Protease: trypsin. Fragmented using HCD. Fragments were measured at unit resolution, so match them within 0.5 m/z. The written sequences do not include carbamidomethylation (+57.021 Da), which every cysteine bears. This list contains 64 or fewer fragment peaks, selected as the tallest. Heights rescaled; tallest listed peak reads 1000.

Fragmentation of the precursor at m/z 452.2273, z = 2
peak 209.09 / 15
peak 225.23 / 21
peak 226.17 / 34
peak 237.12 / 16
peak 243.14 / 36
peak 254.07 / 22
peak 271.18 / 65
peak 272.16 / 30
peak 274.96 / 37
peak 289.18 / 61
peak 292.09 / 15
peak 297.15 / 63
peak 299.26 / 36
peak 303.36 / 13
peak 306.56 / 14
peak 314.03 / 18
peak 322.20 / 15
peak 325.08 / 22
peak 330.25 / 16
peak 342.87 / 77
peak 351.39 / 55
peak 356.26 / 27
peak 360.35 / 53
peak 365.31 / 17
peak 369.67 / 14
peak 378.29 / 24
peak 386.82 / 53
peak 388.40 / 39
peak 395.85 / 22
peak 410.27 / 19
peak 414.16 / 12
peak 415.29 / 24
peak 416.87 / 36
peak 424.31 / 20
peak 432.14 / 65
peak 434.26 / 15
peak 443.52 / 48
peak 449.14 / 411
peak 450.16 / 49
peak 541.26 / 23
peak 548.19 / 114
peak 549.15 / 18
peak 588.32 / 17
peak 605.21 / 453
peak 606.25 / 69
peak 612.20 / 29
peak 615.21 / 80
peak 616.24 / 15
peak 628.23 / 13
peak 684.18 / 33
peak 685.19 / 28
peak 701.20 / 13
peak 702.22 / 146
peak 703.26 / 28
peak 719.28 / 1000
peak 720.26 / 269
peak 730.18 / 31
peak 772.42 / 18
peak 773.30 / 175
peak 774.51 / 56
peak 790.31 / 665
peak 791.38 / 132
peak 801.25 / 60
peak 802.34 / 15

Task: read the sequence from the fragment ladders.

The neutral mass of the precursor (m/z 452.2273, 2+) is 902.440 Da.

y ions, from the C-terminus, starting at water plus a proton (19.018):
y2 289.18: +270.16 = a gap (could be N + R, in either order)
y3 449.14: +159.96 = C(+57.02)
y4 548.19: +99.05 = V
y5 605.21: +57.02 = G
y6 719.28: +114.07 = N
y7 790.31: +71.03 = A
Subtracting the last y ion from MH+: 113.14 = L/I

The b-ion series, read from the N-terminus, with a start of 1.007 (one proton):
b 299.26: +298.25 = a stretch that the mass alone does not identify
b 356.26: +57.00 = G
b 615.21: +258.95 = a gap (could be C(+57.02) + V, or K/Q + M, in either order)
Going from the last b ion to the whole peptide (MH+ minus water): 270.23 = a gap (could be N + R, in either order)

The steps fix LANGVC<gap 270.16>, where a mass stands for residues that they leave open. L stands for leucine or isoleucine, which have the same mass.

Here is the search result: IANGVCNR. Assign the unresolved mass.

NR accounts for the 270.16 gap (calc. 270.144).
Peptide mass: 902.439 Da (calculated).

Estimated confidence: 0.99
Explained peaks:
289.18  y(2)
299.26  b(3)
356.26  b(4)
432.14  y(3)-NH3
449.14  y(3)
450.16  y(3) iso1
548.19  y(4)
549.15  y(4) iso1
605.21  y(5)
606.25  y(5) iso1
615.21  b(6)
616.24  b(6) iso1
702.22  y(6)-NH3
703.26  y(6)-NH3 iso1
719.28  y(6)
720.26  y(6) iso1
773.30  y(7)-NH3
790.31  y(7)
791.38  y(7) iso1